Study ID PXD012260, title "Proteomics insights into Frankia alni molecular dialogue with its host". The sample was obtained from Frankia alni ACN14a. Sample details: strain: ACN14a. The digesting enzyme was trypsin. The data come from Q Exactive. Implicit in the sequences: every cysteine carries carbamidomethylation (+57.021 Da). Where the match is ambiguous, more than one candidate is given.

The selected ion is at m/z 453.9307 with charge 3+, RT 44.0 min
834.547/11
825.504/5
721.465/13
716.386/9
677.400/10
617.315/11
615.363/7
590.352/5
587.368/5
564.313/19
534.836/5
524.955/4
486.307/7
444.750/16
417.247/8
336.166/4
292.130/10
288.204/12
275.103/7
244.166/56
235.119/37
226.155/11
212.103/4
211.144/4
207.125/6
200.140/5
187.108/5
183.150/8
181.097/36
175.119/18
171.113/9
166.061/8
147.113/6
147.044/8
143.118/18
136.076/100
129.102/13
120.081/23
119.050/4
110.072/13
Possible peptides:
- YQPHLGPIPLPK: almost certain
Explained intensity: 62%
Cleavages seen: 6 of 11
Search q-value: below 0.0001
Neutral mass: 1358.770 Da
Residues whose order the peaks leave open: Y1-Q2, G6-L10
Annotation: 110.07 is immonium H; 129.10 is y1-H2O; 136.08 is immonium Y; 143.12 is int. LG-CO; 147.11 is y1; 171.11 is int. LG; 183.15 is int. PI-CO; 207.13 is int. PH-CO; 211.14 is int. PI; 226.16 is y2-H2O; 235.12 is int. PH; 244.17 is y2; 275.10 is b2-NH3; 292.13 is b2; 486.31 is y9(2+); 534.84 is y10(2+); 590.35 is y11-NH3(2+); 615.36 is int. PHLGPI; 721.47 is y7; 834.55 is y8